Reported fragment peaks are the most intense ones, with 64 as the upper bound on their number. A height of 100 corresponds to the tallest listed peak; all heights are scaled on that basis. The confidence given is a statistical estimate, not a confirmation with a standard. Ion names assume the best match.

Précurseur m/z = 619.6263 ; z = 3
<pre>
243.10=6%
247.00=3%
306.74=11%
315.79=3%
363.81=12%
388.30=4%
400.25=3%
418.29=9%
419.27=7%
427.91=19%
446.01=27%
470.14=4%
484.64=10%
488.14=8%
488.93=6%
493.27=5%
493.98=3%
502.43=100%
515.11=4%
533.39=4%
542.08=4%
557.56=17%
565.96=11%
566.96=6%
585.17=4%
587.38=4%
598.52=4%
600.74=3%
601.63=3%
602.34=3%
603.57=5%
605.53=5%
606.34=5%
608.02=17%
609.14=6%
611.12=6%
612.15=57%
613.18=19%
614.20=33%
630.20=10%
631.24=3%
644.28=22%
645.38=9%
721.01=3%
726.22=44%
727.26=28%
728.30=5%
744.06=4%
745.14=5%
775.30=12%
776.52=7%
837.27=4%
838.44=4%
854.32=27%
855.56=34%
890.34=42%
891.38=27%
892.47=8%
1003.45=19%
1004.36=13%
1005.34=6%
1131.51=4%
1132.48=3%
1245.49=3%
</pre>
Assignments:
  306.74 y6++
  363.81 y7++
  418.29 b2+
  427.91 y8++
  484.64 y9++
  493.27 b7-H2O++
  502.43 b7++
  612.15 y6+
  613.18 y6+ isotope
  644.28 b4+
  645.38 b4+ isotope
  726.22 y7+
  775.30 b5+
  837.27 y8-NH3+
  854.32 y8+
  890.34 b6+
  891.38 b6+ isotope
  1003.45 b7+
  1004.36 b7+ isotope
  1131.51 b8+
  1132.48 b8+ isotope
  1245.49 b9+
First choice: (tmt)-TSPEMDIQNPDD(-h2o)GAR
Chance of being right: 0.45
Alternatives: (tmt)-TSPEMDIQNPD(-h2o)DGAR 0.40
Protein's organism: Homo sapiens
Neutral mass: 1855.857 Da

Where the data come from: The analysed material came from Homo sapiens. The sample: material: nuclear lysate; extract: streptavidin enrichment of biotin-tagged chromatin proteins. The protein sample was treated with trypsin for digestion. These are CID spectra acquired on LTQ Orbitrap. Fragment masses are of low resolution, good to about 0.5 m/z.